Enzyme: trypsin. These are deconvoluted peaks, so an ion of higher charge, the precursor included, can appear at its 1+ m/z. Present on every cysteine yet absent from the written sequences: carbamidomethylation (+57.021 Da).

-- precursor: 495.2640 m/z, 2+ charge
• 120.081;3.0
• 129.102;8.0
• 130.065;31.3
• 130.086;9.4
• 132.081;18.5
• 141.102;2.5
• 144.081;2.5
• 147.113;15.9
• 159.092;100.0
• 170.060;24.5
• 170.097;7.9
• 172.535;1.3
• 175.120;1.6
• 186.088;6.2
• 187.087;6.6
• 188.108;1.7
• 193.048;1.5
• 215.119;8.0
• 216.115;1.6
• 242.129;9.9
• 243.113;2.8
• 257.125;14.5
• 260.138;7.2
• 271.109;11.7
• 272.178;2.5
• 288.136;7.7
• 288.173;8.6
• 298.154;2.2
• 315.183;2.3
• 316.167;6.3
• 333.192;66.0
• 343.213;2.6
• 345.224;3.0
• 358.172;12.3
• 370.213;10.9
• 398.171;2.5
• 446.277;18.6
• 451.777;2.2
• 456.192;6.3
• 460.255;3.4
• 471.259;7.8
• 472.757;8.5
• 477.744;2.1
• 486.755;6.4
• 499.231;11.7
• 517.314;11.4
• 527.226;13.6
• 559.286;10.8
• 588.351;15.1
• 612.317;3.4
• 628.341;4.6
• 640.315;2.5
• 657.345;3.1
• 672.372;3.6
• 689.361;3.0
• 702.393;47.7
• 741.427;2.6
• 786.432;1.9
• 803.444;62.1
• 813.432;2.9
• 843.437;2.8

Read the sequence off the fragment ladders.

Precursor record: m/z 495.2640 | charge 2+ | neutral mass 988.513 Da.

y ions: C-terminus first, starting mass water plus a proton (19.018):
y1 147.113: +128.095 = K
y2 333.192: +186.079 = W
y3 446.277: +113.085 = L/I
y4 517.314: +71.037 = A
y5 588.351: +71.037 = A
y6 702.393: +114.042 = N
y7 803.444: +101.051 = T
Difference between MH+ and the last y ion: 186.08 = W

The peptide that matches is WTNAAIWK, with a calculated mass of 988.513 Da. The masses do not tell L from I, so that choice is not read from the ladders.

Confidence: 99%
Marked peaks: y1-H2O 129.102; y1-NH3 130.086; y1 147.113; immonium W 159.092; int. NA 186.088; int. NAA 257.125; a2 260.138; b2 288.136; y2-H2O 315.183; y2-NH3 316.167; y2 333.192; int. TNAA 358.172; y3 446.277; b4-NH3 456.192; precursor-NH3 2+ 486.755; y4 517.314; b5-NH3 527.226; y5 588.351; b6-NH3 640.315; y6 702.393; y7 803.444